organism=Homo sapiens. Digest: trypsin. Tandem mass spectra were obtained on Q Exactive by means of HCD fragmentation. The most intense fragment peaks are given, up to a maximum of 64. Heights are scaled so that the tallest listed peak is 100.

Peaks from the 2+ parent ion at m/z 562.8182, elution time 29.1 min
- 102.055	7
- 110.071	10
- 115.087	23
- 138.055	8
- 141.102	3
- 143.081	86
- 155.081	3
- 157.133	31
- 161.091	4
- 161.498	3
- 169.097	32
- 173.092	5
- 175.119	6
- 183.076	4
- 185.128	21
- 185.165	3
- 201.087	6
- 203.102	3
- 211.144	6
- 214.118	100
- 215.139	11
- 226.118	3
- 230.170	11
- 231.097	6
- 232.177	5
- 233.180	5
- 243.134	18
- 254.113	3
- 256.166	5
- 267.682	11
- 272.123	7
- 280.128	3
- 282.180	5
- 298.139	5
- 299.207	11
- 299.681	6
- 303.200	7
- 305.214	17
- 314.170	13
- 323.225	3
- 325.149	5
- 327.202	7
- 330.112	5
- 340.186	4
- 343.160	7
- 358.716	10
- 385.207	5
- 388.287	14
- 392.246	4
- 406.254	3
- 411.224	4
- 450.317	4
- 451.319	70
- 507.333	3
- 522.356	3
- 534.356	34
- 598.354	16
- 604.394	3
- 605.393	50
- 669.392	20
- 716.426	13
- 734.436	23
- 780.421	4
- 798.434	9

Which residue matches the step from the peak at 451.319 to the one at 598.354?
Taking the difference yields 147.035, in agreement with methionine (M) with oxidation, residue mass 147.035.

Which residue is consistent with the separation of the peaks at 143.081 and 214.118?
Subtraction gives 71.037, which matches the residue mass of alanine (A) (71.037).

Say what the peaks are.
214.12 b3, 143.08 b2, 451.32 y1, 605.39 y3-CH4SO, 534.36 y2-CH4SO, 734.44 y4-CH4SO, 115.09 a2, 669.39 y3, 305.21 whole tag, 598.35 y2, 314.17 int. ALE, 299.21 a4, 798.43 y4, 102.06 immonium E, 327.20 b4, 385.21 int. AALE, 256.17 int. AAL, 780.42 y4-H2O

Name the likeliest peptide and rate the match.
AAALEAM[Oxidation]K[TMTpro]
Est. probability: 0.99

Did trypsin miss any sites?
There are none.

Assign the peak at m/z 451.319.
m/z 451.319, ion y1, the last residue (K), charge 1+.

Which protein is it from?
Stress-induced-phosphoprotein 1 (STIP1, P31948), residues 435 to 442.

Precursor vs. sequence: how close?
Since the calculated m/z is 562.8189, the error works out to -1.2 ppm.